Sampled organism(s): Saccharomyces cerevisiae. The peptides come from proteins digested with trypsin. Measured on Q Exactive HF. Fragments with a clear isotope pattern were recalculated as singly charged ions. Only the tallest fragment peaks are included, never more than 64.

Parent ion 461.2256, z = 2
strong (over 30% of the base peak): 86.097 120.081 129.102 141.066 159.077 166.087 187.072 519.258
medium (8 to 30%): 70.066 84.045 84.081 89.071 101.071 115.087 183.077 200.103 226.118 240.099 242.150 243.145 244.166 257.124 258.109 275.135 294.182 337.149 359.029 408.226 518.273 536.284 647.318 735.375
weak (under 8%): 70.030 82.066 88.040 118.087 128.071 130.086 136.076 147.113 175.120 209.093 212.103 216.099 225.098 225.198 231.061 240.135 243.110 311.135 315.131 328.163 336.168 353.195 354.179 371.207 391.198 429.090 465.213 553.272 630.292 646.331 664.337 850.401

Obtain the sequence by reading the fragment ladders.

With a charge of 2+, the precursor at m/z 461.2256 amounts to 920.437 Da as a neutral molecule.

y ions, from the C-terminus, starting at water plus a proton (19.018):
y1 166.087: +147.069 = F
y2 294.182: +128.095 = K
y3 408.226: +114.044 = N
y4 536.284: +128.058 = Q
y5 664.337: +128.053 = Q
y6 735.375: +71.038 = A
y7 850.401: +115.026 = D
Gap between the last y ion and the whole peptide (MH+): 71.04 = A

b series read N-terminus first; origin at a proton (1.007):
b 187.072: +186.065 = maybe W, or A + D, or E + G; order not shown
b 258.109: +71.037 = A

ADAQQNKF, calculated mass 920.435 Da, is the peptide that was matched.

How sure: 0.99
Fragment matches: [(166.087, "y1"), (294.182, "y2"), (408.226, "y3"), (536.284, "y4"), (664.337, "y5"), (735.375, "y6"), (850.401, "y7"), (187.072, "b2"), (258.109, "b3"), (391.198, "y3-NH3"), (518.273, "y4-H2O"), (519.258, "y4-NH3"), (647.318, "y5-NH3"), (240.099, "b3-H2O"), (159.077, "a2"), (315.131, "internal-DAQ"), (328.163, "internal-AQQ"), (371.207, "internal-QNK"), (84.045, "immonium Q-NH3"), (84.081, "immonium K-NH3"), (88.040, "immonium D"), (101.071, "immonium Q"), (120.081, "immonium F")]